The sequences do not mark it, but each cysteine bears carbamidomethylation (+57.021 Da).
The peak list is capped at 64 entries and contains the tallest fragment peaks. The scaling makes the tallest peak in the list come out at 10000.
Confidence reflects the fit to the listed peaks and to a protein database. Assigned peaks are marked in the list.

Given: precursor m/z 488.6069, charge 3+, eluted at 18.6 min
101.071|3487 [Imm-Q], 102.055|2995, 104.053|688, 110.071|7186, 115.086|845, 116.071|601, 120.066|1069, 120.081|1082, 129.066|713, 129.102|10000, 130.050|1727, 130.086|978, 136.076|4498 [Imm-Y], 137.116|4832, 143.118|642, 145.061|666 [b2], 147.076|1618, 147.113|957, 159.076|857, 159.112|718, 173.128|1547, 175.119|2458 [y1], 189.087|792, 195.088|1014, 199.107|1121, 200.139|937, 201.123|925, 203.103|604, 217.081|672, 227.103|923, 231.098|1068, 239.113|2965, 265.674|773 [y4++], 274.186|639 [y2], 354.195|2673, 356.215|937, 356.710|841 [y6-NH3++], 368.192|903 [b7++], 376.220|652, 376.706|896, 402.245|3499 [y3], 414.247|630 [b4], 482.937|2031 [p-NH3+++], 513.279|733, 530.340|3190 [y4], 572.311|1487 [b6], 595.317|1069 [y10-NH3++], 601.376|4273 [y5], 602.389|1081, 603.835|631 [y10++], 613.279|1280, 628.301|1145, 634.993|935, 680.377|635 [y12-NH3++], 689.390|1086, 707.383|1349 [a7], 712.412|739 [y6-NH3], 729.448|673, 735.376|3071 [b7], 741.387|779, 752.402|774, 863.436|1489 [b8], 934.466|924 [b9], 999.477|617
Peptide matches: {"SGIRTGYQAKQVR": "high, 99%"}
Modified residues: none
Elemental formula: C62H106N22O19
Mass error: -1.1 ppm
Matched intensity: 38%
Bonds covered: 10 of 12
Source protein: Fatty acid synthase (FASN, P49327)
Measured neutral mass: 1462.799 Da
Stretches of unproven order: S1-G2, T5-G6
Further peaks fit a co-eluting peptide: HTPEEEIDHTGAK, 3+, precursor 488.56. Ions: 147.113: y1 | 239.113: b2 | 376.220: y4 | 513.279: y5 | 628.301: y6 | 741.387: y7 | 999.477: y9

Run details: Sample species: Homo sapiens. The sample: material: cell lysate; method: SILAC, Q Exactive; silac pair: MCF-10A vs MCF-7. Enzyme used for proteolysis: trypsin. Fragmented by HCD.